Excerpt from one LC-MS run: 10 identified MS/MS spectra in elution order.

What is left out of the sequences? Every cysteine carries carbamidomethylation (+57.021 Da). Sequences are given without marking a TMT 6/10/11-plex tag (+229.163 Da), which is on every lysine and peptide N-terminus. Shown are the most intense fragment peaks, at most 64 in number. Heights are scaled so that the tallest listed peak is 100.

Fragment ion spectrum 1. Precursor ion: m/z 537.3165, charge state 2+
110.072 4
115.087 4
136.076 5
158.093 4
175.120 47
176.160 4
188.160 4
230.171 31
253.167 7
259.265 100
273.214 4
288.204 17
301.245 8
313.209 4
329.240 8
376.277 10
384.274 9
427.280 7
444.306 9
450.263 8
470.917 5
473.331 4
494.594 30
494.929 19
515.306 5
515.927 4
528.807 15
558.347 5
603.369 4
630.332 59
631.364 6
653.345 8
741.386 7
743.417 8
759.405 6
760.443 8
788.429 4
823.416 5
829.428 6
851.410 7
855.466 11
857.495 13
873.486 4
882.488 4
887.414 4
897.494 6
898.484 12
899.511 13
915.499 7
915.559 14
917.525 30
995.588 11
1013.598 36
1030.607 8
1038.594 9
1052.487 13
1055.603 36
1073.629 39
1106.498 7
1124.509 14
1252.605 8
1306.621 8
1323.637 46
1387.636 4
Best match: VEGDLRR
Certainty: probable
Also possible: none found
PTMs: only the fixed ones | From protein: Small ribosomal subunit protein uS13 (rpsM, P20282) | Species: Bacillus subtilis | Neutral mass: 1072.618 Da
Interpreted peaks: 630.332 = b4 | 175.120 = y1 | 1073.629 = prec | 230.171 = cleaved tag | 528.807 = prec-NH3++ | 899.511 = b6 | 444.306 = y3 | 329.240 = b1 | 450.263 = b6++ | 301.245 = a1 | 743.417 = b5 | 427.280 = y3-NH3 | 515.306 = b3 | 158.093 = y1-NH3 | 882.488 = b6-NH3 | 313.209 = y2-H2O

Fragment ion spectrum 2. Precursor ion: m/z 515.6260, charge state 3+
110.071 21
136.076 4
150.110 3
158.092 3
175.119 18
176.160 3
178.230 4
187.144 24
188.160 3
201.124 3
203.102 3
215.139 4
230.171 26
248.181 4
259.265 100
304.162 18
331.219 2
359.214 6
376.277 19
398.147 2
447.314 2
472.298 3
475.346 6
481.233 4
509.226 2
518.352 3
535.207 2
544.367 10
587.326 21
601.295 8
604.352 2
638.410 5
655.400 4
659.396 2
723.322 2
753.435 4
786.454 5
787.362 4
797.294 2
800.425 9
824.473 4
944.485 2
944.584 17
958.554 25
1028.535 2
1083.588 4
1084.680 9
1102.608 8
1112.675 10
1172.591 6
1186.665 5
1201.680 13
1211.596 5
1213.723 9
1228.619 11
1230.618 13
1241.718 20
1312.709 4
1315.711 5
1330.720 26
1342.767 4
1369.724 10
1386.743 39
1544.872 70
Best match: EIDKPAEER
Certainty: secure
Also possible: none found
PTMs: only the fixed ones | From protein: Guanine deaminase (guaD, O34598) | Species: Bacillus subtilis | Neutral mass: 1543.856 Da
Interpreted peaks: 1544.872 = prec | 230.171 = cleaved tag | 958.554 = y6 | 587.326 = b3 | 1241.718 = b7 | 175.119 = y1 | 304.162 = y2 | 944.584 = b4 | 1112.675 = b6 | 1213.723 = a7 | 1084.680 = a6 | 601.295 = y5 | 359.214 = b1 | 1186.665 = y8 | 655.400 = KPAE internal | 158.092 = y1-NH3 | 472.298 = b2 | 331.219 = a1

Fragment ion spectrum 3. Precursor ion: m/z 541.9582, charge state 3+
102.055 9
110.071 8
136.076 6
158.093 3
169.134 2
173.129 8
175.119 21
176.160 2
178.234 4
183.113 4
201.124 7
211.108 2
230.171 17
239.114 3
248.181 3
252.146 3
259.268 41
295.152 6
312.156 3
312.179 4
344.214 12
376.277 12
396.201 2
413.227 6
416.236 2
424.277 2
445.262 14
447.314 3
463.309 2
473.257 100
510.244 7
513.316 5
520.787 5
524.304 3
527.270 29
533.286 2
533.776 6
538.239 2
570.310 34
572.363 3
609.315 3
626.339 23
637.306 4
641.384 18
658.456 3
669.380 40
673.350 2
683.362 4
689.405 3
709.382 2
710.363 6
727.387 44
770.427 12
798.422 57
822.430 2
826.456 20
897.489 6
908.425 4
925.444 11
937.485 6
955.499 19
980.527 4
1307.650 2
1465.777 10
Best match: NEPVEVTVNTHR
Certainty: secure
Also possible: none found
PTMs: only the fixed ones | From protein: Ribosome maturation factor RimM (rimM, O31740) | Species: Bacillus subtilis | Neutral mass: 1622.853 Da
Interpreted peaks: 473.257 = b2 | 798.422 = b5 | 727.387 = y6 | 669.380 = b4 | 570.310 = b3 | 527.270 = y4 | 626.339 = y5 | 175.119 = y1 | 826.456 = y7 | 955.499 = y8 | 641.384 = a4 | 230.171 = cleaved tag | 445.262 = a2 | 344.214 = b1 | 770.427 = a5 | 102.055 = imm. E | 110.071 = imm. H | 173.129 = VT-CO internal | 510.244 = y4-NH3 | 201.124 = VT internal | 710.363 = y6-NH3 | 413.227 = y3 | 897.489 = b6 | 937.485 = y8-H2O | 295.152 = y2-NH3 | 980.527 = b7-H2O | 312.179 = y2 | 183.113 = VT-H2O internal | 158.093 = y1-NH3 | 609.315 = y5-NH3 | 239.114 = TH internal | 396.201 = y3-NH3 | 709.382 = y6-H2O

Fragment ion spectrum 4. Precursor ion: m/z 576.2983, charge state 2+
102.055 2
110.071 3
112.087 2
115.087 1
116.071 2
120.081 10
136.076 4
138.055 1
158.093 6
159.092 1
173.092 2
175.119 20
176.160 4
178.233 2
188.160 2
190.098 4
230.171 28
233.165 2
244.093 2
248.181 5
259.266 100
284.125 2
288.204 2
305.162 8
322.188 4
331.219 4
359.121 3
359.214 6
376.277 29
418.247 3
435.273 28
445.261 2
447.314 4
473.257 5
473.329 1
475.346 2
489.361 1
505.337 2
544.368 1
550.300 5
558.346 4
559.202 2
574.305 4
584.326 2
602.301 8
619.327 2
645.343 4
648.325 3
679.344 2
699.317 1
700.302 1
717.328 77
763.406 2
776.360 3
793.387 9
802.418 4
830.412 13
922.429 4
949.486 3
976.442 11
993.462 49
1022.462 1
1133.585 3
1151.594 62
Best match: ENEDIFR
Certainty: secure
Also possible: none found
PTMs: only the fixed ones | From protein: Iron-sulfur cluster assembly protein SufB (sufB, O32162) | Species: Bacillus subtilis | Neutral mass: 1150.582 Da
Interpreted peaks: 717.328 = b4 | 1151.594 = prec | 230.171 = cleaved tag | 435.273 = y3 | 175.119 = y1 | 830.412 = b5 | 120.081 = imm. F | 793.387 = y6 | 305.162 = y2-NH3 | 602.301 = b3 | 158.093 = y1-NH3 | 359.214 = b1 | 550.300 = y4 | 473.257 = b2 | 574.305 = a3 | 322.188 = y2 | 331.219 = a1 | 802.418 = a5 | 359.121 = NED internal | 418.247 = y3-NH3 | 776.360 = y6-NH3 | 102.055 = imm. E | 445.261 = a2 | 112.087 = imm. R-NH3 | 679.344 = y5 | 699.317 = b4-H2O | 700.302 = b4-NH3

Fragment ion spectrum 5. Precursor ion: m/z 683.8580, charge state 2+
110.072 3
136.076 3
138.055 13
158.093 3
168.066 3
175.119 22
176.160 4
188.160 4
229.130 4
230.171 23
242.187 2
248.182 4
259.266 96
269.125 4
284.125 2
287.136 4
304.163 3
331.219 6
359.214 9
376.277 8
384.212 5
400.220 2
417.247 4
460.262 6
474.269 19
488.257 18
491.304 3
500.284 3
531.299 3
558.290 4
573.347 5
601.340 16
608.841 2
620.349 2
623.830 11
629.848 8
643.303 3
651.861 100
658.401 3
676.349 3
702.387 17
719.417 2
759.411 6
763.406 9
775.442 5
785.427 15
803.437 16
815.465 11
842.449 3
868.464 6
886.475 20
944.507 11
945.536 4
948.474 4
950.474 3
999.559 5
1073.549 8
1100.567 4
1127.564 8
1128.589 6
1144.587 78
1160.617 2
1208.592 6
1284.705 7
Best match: EELTTM(ox)IER
Certainty: secure
Also possible: none found
PTMs: oxidation on M6 | From protein: Mannose-6-phosphate isomerase ManA (manA, O31646) | Species: Bacillus subtilis | Neutral mass: 1365.701 Da
Interpreted peaks: 651.861 = prec-CH4SO++ | 230.171 = cleaved tag | 175.119 = y1 | 886.475 = b6-CH4SO | 488.257 = b2 | 702.387 = b4 | 601.340 = b3 | 803.437 = b5 | 785.427 = b5-H2O | 944.507 = y8-CH4SO | 815.465 = y7-CH4SO | 359.214 = b1 | 460.262 = a2 | 331.219 = a1 | 999.559 = b7-CH4SO | 573.347 = a3 | 775.442 = a5 | 287.136 = y2-NH3 | 417.247 = y3 | 158.093 = y1-NH3 | 304.163 = y2 | 950.474 = b6 | 500.284 = y4-CH4SO | 400.220 = y3-NH3

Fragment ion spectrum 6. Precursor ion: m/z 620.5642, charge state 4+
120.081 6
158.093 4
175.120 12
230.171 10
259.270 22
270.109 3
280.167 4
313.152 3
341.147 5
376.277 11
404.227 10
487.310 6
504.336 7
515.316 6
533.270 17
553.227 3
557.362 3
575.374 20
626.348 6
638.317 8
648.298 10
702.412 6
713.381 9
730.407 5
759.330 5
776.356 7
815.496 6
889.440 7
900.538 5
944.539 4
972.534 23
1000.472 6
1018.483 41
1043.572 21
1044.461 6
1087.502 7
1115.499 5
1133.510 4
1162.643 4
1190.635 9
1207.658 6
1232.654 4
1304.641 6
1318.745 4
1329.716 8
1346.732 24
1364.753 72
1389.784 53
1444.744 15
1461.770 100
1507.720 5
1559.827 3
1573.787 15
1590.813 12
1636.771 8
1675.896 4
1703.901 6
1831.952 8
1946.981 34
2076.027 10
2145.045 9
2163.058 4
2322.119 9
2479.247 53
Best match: REQSIEAFRDEIQDESAAR
Certainty: secure
Also possible: none found
PTMs: only the fixed ones | From protein: Small, acid-soluble spore protein Tlp (tlp, A0A0D1JJV5) | Species: Bacillus subtilis | Neutral mass: 2478.228 Da
Interpreted peaks: 1461.770 = b10 | 2479.247 = prec | 1018.483 = y9 | 1946.981 = b14 | 1346.732 = b9 | 972.534 = b6 | 1043.572 = b7 | 533.270 = y5 | 1444.744 = b10-NH3 | 1573.787 = b11-NH3 | 1590.813 = b11 | 175.120 = y1 | 230.171 = cleaved tag | 648.298 = y6 | 404.227 = y4 | 2076.027 = b15 | 2145.045 = b16-H2O | 713.381 = b4-NH3 | 1190.635 = b8 | 1831.952 = b13 | 1636.771 = y14 | 1329.716 = b9-NH3 | 889.440 = y8 | 776.356 = y7 | 702.412 = a4 | 1703.901 = b12 | 1000.472 = y9-H2O | 120.081 = imm. F | 515.316 = b2 | 626.348 = b3-NH3 | 759.330 = y7-NH3 | 730.407 = b4 | 1115.499 = y10-H2O | 1507.720 = y13 | 1162.643 = a8 | 1133.510 = y10 | 1318.745 = a9 | 1675.896 = a12 | 944.539 = a6 | 158.093 = y1-NH3 | 2163.058 = b16

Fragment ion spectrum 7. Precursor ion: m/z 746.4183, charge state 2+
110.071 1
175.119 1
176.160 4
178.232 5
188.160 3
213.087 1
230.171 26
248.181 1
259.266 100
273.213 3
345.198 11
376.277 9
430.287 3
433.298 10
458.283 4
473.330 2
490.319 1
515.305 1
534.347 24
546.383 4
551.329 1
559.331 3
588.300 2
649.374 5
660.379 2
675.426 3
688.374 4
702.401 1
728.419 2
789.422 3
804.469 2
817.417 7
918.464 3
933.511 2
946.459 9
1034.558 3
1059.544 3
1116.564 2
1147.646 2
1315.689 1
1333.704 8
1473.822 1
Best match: DLTEEELGK
Certainty: secure
Also possible: none found
PTMs: only the fixed ones | From protein: Small ribosomal subunit protein uS13 (rpsM, P20282) | Species: Bacillus subtilis | Neutral mass: 1490.822 Da
Interpreted peaks: 230.171 = cleaved tag | 345.198 = b1 | 433.298 = y2 | 376.277 = y1 | 946.459 = b6 | 817.417 = b5 | 688.374 = b4 | 458.283 = b2 | 546.383 = y3 | 559.331 = b3 | 1059.544 = b7 | 1034.558 = y7 | 430.287 = a2 | 918.464 = a6 | 675.426 = y4 | 789.422 = a5 | 933.511 = y6 | 1147.646 = y8 | 804.469 = y5 | 1116.564 = b8 | 660.379 = a4

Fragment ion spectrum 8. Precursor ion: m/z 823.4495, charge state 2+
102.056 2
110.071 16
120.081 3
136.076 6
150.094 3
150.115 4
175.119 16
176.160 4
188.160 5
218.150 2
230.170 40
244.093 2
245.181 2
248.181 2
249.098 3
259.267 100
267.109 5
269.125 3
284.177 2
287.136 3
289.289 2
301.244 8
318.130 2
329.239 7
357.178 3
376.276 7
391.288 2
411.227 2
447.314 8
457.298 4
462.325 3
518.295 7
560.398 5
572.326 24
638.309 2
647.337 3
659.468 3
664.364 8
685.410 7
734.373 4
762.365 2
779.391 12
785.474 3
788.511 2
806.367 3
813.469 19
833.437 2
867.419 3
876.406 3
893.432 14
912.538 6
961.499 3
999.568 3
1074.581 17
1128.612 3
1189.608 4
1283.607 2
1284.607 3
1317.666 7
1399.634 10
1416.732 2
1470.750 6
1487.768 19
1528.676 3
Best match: VQDLQVSETIER
Certainty: secure
Also possible: none found
PTMs: only the fixed ones | From protein: 2-C-methyl-D-erythritol 4-phosphate cytidylyltransferase (ispD, Q06755) | Species: Bacillus subtilis | Neutral mass: 1644.884 Da
Interpreted peaks: 230.170 = cleaved tag | 572.326 = b3 | 813.469 = b5 | 1074.581 = y9 | 175.119 = y1 | 301.244 = a1 | 685.410 = b4 | 329.239 = b1 | 1317.666 = y11 | 518.295 = y4 | 912.538 = b6 | 457.298 = b2 | 734.373 = y6 | 1189.608 = y10 | 647.337 = y5 | 1128.612 = b8 | 785.474 = a5 | 357.178 = QDL internal | 287.136 = y2-NH3 | 961.499 = y8 | 999.568 = b7 | 833.437 = y7 | 318.130 = SET internal | 102.056 = imm. E

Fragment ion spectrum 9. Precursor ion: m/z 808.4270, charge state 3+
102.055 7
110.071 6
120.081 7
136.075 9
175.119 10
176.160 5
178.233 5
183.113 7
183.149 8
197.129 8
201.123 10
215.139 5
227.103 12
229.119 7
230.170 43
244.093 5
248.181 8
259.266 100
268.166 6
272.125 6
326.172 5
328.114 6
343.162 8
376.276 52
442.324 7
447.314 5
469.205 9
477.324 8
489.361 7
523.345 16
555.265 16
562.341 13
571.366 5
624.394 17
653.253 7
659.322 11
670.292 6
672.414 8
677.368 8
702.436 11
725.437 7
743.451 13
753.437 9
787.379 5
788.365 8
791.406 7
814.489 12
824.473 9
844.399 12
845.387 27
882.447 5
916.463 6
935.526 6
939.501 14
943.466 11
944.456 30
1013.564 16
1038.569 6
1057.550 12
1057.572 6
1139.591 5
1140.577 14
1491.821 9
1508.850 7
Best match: QEGNEGVLTVEVDAETFK
Certainty: secure
Also possible: none found
PTMs: only the fixed ones | From protein: Trigger factor (tig, P80698) | Species: Bacillus subtilis | Neutral mass: 2422.259 Da
Interpreted peaks: 376.276 = y1 | 230.170 = cleaved tag | 624.394 = y3 | 523.345 = y2 | 1140.577 = b9-NH3 | 939.501 = y6 | 844.399 = b6 | 943.466 = b7 | 753.437 = y4 | 824.473 = y5 | 102.055 = imm. E | 120.081 = imm. F | 1038.569 = y7 | 1139.591 = b9-H2O | 787.379 = b5

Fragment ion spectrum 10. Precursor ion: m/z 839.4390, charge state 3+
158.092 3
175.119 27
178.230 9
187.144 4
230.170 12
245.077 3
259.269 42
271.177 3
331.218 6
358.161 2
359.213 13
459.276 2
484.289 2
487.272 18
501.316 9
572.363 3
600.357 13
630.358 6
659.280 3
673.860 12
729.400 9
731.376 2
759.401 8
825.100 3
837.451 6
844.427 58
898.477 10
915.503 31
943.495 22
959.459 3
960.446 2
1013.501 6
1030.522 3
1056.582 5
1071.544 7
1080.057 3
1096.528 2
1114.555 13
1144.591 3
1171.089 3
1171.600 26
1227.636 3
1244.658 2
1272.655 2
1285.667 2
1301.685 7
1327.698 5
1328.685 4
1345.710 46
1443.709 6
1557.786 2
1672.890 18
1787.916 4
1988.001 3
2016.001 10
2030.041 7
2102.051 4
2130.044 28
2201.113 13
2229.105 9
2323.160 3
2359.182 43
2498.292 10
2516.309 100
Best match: EQLEDVLDTLTDREENVLR
Certainty: secure
Also possible: none found
PTMs: only the fixed ones | From protein: RNA polymerase sigma factor SigA (sigA, P06224) | Species: Bacillus subtilis | Neutral mass: 2515.295 Da
Interpreted peaks: 2516.309 = prec | 844.427 = b5 | 1345.710 = y11 | 915.503 = y7 | 2130.044 = b16 | 175.119 = y1 | 1171.600 = b8 | 943.495 = b6 | 1672.890 = y14 | 487.272 = b2 | 359.213 = b1 | 1114.555 = y9-NH3 | 600.357 = b3 | 2201.113 = a17 | 230.170 = cleaved tag | 2016.001 = b15 | 898.477 = y7-NH3 | 729.400 = b4 | 501.316 = y4 | 2229.105 = b17 | 759.401 = y6 | 2030.041 = y17 | 1443.709 = y12-NH3 | 331.218 = a1 | 630.358 = y5 | 1013.501 = y8-NH3 | 1327.698 = y11-H2O | 1056.582 = b7 | 2102.051 = a16 | 1787.916 = y15 | 1328.685 = y11-NH3 | 271.177 = y2-NH3 | 1227.636 = y10-NH3 | 158.092 = y1-NH3 | 1030.522 = y8 | 1988.001 = a15 | 572.363 = a3 | 245.077 = ED internal | 358.161 = LED internal | 1244.658 = y10 | 459.276 = a2 | 484.289 = y4-NH3 | 1272.655 = b9

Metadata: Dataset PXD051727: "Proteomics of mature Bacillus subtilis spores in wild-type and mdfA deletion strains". The sample was sourced from Bacillus subtilis PY79. The study asks how metabolic differentiation during sporulation, which depends on the mdfA (yjbA) gene, affects the proteome of mature Bacillus subtilis spores. Wild-type and mdfA deletion spores were labelled with two TMT10plex tags (129C and 130N), combined, and split into eight high-pH reversed-phase fractions. Proteolytic enzyme: trypsin. Instrument: Orbitrap Fusion.